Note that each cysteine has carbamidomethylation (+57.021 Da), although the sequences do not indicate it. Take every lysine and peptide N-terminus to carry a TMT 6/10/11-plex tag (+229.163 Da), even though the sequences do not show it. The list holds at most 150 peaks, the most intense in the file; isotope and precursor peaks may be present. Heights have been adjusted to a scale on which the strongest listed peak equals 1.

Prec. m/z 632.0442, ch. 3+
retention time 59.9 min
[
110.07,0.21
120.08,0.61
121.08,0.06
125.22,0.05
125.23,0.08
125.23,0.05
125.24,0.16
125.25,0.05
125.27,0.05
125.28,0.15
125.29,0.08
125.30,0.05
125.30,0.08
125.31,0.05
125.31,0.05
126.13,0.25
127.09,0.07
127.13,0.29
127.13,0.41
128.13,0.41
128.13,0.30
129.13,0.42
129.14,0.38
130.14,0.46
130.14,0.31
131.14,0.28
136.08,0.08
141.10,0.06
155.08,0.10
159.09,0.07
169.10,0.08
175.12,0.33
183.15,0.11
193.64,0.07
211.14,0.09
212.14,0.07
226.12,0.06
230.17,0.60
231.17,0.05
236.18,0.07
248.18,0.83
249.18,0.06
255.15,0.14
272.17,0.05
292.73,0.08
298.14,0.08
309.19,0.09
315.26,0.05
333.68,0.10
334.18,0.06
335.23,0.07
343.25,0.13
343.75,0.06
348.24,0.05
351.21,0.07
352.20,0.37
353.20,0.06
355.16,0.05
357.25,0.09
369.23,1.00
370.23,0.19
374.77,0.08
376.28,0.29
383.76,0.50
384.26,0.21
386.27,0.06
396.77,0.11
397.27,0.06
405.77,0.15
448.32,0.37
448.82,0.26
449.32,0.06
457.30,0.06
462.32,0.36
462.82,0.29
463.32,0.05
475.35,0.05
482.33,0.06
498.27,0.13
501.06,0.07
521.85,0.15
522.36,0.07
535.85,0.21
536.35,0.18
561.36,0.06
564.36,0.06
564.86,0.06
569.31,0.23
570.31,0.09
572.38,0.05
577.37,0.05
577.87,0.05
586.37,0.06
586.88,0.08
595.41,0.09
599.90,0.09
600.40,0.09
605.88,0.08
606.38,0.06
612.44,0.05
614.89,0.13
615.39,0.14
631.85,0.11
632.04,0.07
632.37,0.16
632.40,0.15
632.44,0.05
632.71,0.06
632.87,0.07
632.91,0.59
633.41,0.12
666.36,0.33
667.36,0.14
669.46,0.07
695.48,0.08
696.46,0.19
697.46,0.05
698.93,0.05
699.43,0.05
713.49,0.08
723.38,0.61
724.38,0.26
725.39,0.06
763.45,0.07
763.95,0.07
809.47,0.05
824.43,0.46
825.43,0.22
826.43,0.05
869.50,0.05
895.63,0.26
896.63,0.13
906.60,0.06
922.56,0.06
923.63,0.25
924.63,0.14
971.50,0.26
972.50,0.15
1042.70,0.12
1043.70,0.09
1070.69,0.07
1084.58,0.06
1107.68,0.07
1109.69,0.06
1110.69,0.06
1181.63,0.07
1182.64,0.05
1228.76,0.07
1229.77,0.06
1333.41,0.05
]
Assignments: 175.12 = y1 +R | 272.17 = y2 +P | 369.23 = y3 +P | 498.27 = y4 +E | 569.31 = y5 +A | 666.36 = y6 +P | 333.68 = y6^2 | 723.38 = y7 +G | 824.43 = y8 +T | 971.50 = y9 +F | 1084.58 = y10 +L | 1181.63 = y11 +P | 386.27 = b1 +R | 193.64 = b1^2 | 612.44 = b3 +LI | 713.49 = b4 +T | 357.25 = b4^2 | 405.77 = b5^2 +P | 923.63 = b6 +L | 462.32 = b6^2 | 1070.69 = b7 +F | 535.85 = b7^2 | 586.37 = b8^2 +T | 1228.76 = b9 +G | 614.89 = b9^2 | 698.93 = b11^2 +PA | 763.45 = b12^2 +E | 255.15 = y2-NH3 | 351.21 = y3-H2O | 352.20 = y3-NH3 | 482.33 = b2-NH3 | 595.41 = b3-NH3 | 695.48 = b4-H2O | 696.46 = b4-NH3 | 348.24 = b4-H2O^2 | 396.77 = b5-H2O^2 | 906.60 = b6-NH3 | 577.37 = b8-H2O^2 | 605.88 = b9-H2O^2 | 895.63 = a6 | 1042.70 = a7 | 632.04 = precursor^3 | 127.09 = GP-CO internal | 141.10 = PA-CO internal | 155.08 = GP internal | 169.10 = PA internal | 183.15 = PL-CO internal | 211.14 = PL internal | 226.12 = GPA internal | 298.14 = PAE internal | 355.16 = GPAE internal | 120.08 = F immonium | 230.17 = tag ion | 126.13 = tag reporter | 127.13 = tag reporter | 127.13 = tag reporter | 128.13 = tag reporter | 128.13 = tag reporter | 129.13 = tag reporter | 129.14 = tag reporter | 130.14 = tag reporter | 130.14 = tag reporter | 131.14 = tag reporter | 121.08 = F immonium M+1 | 231.17 = tag ion M+1 | 334.18 = y6^2 M+1 | 353.20 = y3-NH3 M+1 | 370.23 = y3 M+1 | 397.27 = b5-H2O^2 M+1 | 462.82 = b6^2 M+1 | 463.32 = b6^2 M+2 | 536.35 = b7^2 M+1 | 570.31 = y5 M+1 | 577.87 = b8-H2O^2 M+1 | 586.88 = b8^2 M+1 | 606.38 = b9-H2O^2 M+1 | 615.39 = b9^2 M+1 | 667.36 = y6 M+1 | 697.46 = b4-NH3 M+1 | 699.43 = b11^2 M+1 | 724.38 = y7 M+1 | 725.39 = y7 M+2 | 763.95 = b12^2 M+1 | 825.43 = y8 M+1 | 826.43 = y8 M+2 | 896.63 = a6 M+1 | 924.63 = b6 M+1 | 972.50 = y9 M+1 | 1043.70 = a7 M+1 | 1182.64 = y11 M+1 | 1229.77 = b9 M+1
ID: RLITPLFTGPAEPPR
Reliability: high, 99%
Calculated mass: 1893.1039 Da
Precursor error: +3.6 ppm
Share of listed intensity explained: 69%
Bond coverage: 13 of 14
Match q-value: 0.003
Protein match: L-lactate dehydrogenase (ldhbb, A0A8C5BD73)
Protein's organism: Gadus morhua
Precursor neutral mass: 1893.111 Da
Specificity: one end was not made by the enzyme

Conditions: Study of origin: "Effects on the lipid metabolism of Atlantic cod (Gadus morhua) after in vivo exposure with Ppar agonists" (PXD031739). The origin of the sample is Gadus morhua. Juvenile male Atlantic cod were injected with the Ppar agonists WY-14,643 or GW501516 at low and high dose, or with solvent control. Liver proteomics with TMT 10-plex labelling was used to study effects on lipid metabolism. The digest was prepared with trypsin. Precursors were fragmented using HCD; instrument: Q Exactive.